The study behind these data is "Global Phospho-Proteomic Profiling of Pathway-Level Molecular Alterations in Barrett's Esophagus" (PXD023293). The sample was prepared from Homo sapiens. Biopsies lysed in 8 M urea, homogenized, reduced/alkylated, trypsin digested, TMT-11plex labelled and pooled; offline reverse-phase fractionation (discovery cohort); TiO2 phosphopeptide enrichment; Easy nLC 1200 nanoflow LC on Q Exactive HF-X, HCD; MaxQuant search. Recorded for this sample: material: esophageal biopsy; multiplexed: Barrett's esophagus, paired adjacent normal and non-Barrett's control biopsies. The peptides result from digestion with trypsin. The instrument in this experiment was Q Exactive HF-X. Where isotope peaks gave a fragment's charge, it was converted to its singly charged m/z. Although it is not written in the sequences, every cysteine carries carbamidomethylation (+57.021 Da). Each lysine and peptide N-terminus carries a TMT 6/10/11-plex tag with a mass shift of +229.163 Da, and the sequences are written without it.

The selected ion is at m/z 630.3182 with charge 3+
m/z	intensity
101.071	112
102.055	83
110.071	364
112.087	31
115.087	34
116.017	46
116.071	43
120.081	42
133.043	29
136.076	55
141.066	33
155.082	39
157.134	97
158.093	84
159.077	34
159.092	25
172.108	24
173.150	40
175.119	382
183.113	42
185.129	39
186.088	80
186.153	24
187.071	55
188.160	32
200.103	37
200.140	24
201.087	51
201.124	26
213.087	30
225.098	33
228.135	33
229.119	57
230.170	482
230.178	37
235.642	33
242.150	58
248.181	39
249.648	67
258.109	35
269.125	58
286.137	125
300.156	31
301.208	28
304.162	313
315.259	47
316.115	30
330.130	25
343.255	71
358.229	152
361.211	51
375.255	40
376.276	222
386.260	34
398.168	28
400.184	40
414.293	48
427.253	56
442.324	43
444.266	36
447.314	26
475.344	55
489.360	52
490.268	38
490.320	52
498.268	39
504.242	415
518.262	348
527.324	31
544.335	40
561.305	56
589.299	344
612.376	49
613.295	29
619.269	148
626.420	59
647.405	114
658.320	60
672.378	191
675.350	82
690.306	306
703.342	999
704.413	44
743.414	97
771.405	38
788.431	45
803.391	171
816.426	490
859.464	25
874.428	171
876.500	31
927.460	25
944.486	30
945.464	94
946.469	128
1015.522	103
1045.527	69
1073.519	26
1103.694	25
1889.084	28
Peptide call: QCANLQAAIADAEQ[+0.9840]R
Confidence: secure, 99%
Mods: deamidation on Q14; Elemental formula: C74[13C]4H130N23[15N]O28S; Mass error: +0.8 ppm; Matched intensity: 65%; Bonds covered: 13 of 14; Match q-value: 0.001; Observed mass: 1887.933 Da; Residues the ladder does not order: A12-E13
Peak identities: 101.071: imm. Q, 102.055: imm. E, 112.087: imm. R-NH3, 133.043: imm. C(cam), 157.134: internal-AI-CO, 158.093: y1-NH3, 159.077: internal-AD-CO, 172.108: internal-QA-CO, 175.119: y1, 185.129: internal-AI, 186.088: internal-AN, 187.071: internal-AD, 200.103: internal-QA, 200.140: internal-NL-CO, 201.087: internal-AE, 228.135: internal-NL, 230.170: cleaved tag, 242.150: internal-LQ, 258.109: internal-ADA, 300.156: internal-IAD, 304.162: y2, 316.115: internal-DAE, 330.130: internal-AEQ[+0.9840], 358.229: b1, 490.268: a2, 504.242: y4, 518.262: b2, 561.305: a3, 589.299: b3, 619.269: y5, 675.350: a4, 690.306: y6, 703.342: b4, 788.431: a5, 803.391: y7, 816.426: b5, 874.428: y8, 927.460: b6-NH3, 944.486: b6, 945.464: y9, 1015.522: b7, 1073.519: y10